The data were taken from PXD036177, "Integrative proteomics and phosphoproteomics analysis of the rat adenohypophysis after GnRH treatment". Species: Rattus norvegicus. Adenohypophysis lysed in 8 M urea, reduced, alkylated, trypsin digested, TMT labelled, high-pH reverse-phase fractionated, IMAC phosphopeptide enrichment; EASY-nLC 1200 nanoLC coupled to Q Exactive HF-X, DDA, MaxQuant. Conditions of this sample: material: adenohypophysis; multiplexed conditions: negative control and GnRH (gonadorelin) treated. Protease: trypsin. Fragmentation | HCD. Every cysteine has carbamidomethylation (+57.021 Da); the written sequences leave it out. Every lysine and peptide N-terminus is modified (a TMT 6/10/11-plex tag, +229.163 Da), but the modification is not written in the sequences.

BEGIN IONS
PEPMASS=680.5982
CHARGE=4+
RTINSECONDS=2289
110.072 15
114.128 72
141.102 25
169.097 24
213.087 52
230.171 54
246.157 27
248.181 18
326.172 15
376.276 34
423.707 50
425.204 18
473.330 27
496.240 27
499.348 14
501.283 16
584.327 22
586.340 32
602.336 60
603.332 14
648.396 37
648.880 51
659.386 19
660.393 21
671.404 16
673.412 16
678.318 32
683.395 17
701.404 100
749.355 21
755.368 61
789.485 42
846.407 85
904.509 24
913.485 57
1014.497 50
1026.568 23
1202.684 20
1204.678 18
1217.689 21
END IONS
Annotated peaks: y6 (678.318), y7 +A (749.355), y8 +P (846.407), y8(2+) (423.707), y10 +PA (1014.497), y15(2+) (755.368), b3 +AAE (501.283), b4 +T (602.336), b5 +V (701.404), b7 +PD (913.485), b8 +L (1026.568), b4-18 (584.327), b5-18 (683.395), a5 (673.412), int AP-28 (141.102), int AP (169.097), int PD (213.087), int PDL (326.172), int PPTE (425.204), int PPTEA (496.240), cleaved tag (230.171)
Call: AAETVPDLPSPPTEAPAPASNTSNR - probable
PTMs: only the fixed ones | Theoretical neutral mass: 2718.3663 Da | Error: -1.0 ppm | Share of listed intensity explained: 61% | Backbone bonds with an ion: 10 of 24 | Precursor neutral mass: 2718.364 Da